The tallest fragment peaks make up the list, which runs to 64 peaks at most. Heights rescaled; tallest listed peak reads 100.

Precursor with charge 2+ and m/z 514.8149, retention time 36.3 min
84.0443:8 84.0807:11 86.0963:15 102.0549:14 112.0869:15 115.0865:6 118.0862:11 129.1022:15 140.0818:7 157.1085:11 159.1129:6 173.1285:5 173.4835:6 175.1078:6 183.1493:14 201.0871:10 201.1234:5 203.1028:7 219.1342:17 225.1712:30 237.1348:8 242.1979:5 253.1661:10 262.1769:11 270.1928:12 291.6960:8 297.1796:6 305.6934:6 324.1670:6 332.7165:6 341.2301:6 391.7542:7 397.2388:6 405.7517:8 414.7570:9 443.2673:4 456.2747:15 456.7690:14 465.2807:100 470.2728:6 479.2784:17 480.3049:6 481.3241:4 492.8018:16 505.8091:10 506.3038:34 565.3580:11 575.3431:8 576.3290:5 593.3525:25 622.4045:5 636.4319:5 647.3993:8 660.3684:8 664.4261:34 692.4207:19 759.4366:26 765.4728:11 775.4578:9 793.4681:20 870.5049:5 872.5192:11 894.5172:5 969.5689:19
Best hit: RLPRSVTTV (high, 99%)
Mods: none | Molecular formula: C44H81N15O13 | Calculated monoisotopic mass: 1027.6138 Da | Bonds covered: 6 of 8 | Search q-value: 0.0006 | Protein: Pre-mRNA-processing-splicing factor 8 (PRPF8, Q6P2Q9) | Taxon: Homo sapiens | Neutral mass: 1027.615 Da
Fragment matches: {"86.0963": "imm. L/I", "112.0869": "imm. R-NH3", "118.0862": "y1", "201.1234": "y2-H2O", "219.1342": "y2", "242.1979": "a2", "253.1661": "b2-NH3", "262.1769": "b4++", "270.1928": "b2", "297.1796": "b5-NH3++", "305.6934": "b5++", "397.2388": "b7-NH3++", "405.7517": "b7++", "456.2747": "b8++", "505.8091": "p-H2O++", "506.3038": "p-NH3++", "593.3525": "b5-NH3", "692.4207": "b6-NH3", "759.4366": "y7", "793.4681": "b7-NH3", "872.5192": "y8", "894.5172": "b8-NH3"}

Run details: The specimen is from Homo sapiens. Conditions of this sample: run type: fraction series; strain: SK-N-MC expressing HLA-A*02:01; material: cells; health: Ewing sarcoma; treatment: interferon gamma; dose: 100 IU/mL; time: 24 h; extract: HLA class I peptides (bb7.2 immunoprecipitation); fraction: 4. No protease was added before measurement. Spectra from Orbitrap Fusion, fragmentation method HCD.